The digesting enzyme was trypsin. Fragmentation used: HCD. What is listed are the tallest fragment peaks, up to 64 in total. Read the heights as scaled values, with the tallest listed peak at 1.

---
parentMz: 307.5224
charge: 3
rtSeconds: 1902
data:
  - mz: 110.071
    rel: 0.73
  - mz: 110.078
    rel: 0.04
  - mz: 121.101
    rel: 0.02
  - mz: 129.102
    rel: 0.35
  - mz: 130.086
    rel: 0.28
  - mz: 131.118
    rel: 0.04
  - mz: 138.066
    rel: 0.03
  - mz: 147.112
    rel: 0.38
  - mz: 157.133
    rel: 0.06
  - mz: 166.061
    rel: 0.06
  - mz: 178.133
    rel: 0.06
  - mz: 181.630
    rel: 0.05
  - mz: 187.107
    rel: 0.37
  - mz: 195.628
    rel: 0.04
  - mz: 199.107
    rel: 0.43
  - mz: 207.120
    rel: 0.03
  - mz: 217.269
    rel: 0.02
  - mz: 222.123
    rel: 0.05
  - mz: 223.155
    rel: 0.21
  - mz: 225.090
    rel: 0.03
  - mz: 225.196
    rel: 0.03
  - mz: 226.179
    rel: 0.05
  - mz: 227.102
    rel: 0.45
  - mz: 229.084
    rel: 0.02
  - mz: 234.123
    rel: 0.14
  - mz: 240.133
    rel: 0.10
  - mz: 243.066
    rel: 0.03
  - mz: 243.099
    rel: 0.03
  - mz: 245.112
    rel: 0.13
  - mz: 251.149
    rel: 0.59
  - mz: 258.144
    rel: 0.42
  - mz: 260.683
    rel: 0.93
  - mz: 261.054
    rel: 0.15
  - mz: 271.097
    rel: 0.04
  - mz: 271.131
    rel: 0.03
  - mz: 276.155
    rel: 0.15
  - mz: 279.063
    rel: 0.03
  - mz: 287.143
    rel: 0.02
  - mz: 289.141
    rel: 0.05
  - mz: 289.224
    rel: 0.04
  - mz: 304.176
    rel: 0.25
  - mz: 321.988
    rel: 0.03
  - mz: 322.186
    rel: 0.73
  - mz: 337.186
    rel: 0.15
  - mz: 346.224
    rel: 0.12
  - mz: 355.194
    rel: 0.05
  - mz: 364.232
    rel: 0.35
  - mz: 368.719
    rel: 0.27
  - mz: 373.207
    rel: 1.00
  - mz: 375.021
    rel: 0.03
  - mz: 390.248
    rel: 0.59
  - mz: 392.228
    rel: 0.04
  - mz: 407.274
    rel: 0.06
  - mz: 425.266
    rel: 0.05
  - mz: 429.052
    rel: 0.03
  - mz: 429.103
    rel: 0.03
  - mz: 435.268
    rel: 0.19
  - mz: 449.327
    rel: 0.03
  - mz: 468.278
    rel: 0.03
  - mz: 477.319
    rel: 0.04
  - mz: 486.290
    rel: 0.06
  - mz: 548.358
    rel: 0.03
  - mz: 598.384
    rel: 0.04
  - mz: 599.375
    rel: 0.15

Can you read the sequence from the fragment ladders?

The precursor ion at m/z 307.5224 carries charge 3+, so its neutral mass is 919.545 Da.

From the C-terminus, the y series, with water plus one proton (19.018) as its origin:
y1 147.112: +128.094 = K
y2 276.155: +129.043 = E
y3 373.207: +97.052 = P
y4 486.290: +113.083 = L/I
y5 599.375: +113.085 = L/I
Difference between MH+ and the last y ion: 321.18 = an unassigned stretch

b ions: N-terminus first, starting mass one proton (1.007):
b 322.186: +321.179 = an unassigned stretch
b 435.268: +113.082 = L/I
b 548.358: +113.090 = L/I
Last b -> MH+ - H2O (whole peptide): 354.18 = an unassigned stretch

So far the sequence reads [321.179]LLPEK, with masses in place of the unread parts. Each L may be isoleucine.

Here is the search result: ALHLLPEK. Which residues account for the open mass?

321.179 Da is ALH, whose residues add up to 321.180.
The peptide's calculated mass is 919.549 Da.

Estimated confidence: 99%
Ions assigned:
110.071	immonium H
129.102	y1-H2O
130.086	y1-NH3
147.112	y1
157.133	a2
187.107	y3 2+
199.107	int PE-CO
223.155	int LH-CO
227.102	int PE
251.149	int LH
258.144	y2-H2O
276.155	y2
304.176	b3-H2O
322.186	b3
355.194	y3-H2O
364.232	int LHL
368.719	y6 2+
373.207	y3
407.274	a4
425.266	y7 2+
435.268	b4
468.278	y4-H2O
477.319	int LHLL
486.290	y4
548.358	b5
599.375	y5